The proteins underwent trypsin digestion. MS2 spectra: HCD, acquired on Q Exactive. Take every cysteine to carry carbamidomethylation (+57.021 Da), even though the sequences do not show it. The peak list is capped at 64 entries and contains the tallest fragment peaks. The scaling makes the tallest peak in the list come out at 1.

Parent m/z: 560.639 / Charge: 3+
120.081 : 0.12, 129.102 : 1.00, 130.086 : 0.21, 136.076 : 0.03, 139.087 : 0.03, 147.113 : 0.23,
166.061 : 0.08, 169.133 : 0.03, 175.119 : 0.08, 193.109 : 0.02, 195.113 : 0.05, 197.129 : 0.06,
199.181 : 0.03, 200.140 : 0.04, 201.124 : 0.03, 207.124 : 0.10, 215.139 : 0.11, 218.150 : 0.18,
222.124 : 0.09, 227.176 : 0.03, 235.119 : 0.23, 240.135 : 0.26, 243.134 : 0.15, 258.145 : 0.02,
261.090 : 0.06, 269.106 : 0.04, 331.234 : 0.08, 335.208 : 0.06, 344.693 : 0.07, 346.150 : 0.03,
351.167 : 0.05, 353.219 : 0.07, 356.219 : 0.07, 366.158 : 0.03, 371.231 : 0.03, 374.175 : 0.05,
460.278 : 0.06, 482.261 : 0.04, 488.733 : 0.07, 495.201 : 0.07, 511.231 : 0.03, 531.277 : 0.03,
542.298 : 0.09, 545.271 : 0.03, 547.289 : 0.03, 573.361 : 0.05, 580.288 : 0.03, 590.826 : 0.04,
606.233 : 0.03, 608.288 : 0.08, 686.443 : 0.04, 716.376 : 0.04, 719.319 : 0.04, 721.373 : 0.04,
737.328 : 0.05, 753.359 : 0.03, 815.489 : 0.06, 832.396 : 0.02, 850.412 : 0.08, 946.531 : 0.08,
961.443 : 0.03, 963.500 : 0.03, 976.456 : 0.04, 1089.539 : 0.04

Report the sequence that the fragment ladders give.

Since the precursor at m/z 560.639 has charge 3+, its neutral mass is 1678.895 Da.

y series read C-terminus first; origin at water plus a proton (19.018):
y1 147.113: +128.095 = K
y2 218.150: +71.037 = A
y3 331.234: +113.084 = L/I
y4 460.278: +129.044 = E
y5 573.361: +113.083 = L/I
y6 686.443: +113.082 = L/I
y7 815.489: +129.046 = E
y8 946.531: +131.042 = M
Whole peptide (MH+) minus the last y ion: 733.37 = a stretch of undetermined residues

Starting from a proton (1.007), the b series reads from the N-terminus:
b2 258.145: +257.138 = possibly E + K, or R + T (order not shown)
b3 371.231: +113.086 = L/I

Joining the ladders at b 371.231 and y 946.531: 363.15 = a stretch of undetermined residues

Combined: <gap 257.138>L<gap 363.15>MELLELAK. These steps give only the mass of each gap. L stands for leucine or isoleucine, which have the same mass.

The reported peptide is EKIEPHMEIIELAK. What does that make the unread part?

- EK: calculated 257.138, observed 257.138
- EPH: calculated 363.154, observed 363.15
Whole peptide: calculated 1678.896 Da, measured 1678.895.

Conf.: firm
Labelled peaks:
129.10: y1-H2O
130.09: y1-NH3
147.11: y1
200.14: y2-H2O
201.12: y2-NH3
218.15: y2
240.14: b2-H2O
258.15: b2
331.23: y3
353.22: b3-H2O
356.22: EII internal
366.16: PHM internal
371.23: b3
374.18: MEI internal
460.28: y4
482.26: b4-H2O
488.73: b8-H2O^2+
495.20: EPHM internal
511.23: HMEI internal
542.30: y9^2+
545.27: b9-H2O^2+
573.36: y5
590.83: y10^2+
608.29: PHMEI internal
686.44: y6
716.38: b6-H2O
721.37: PHMEII internal
815.49: y7
946.53: y8
976.46: b8-H2O
1089.54: b9-H2O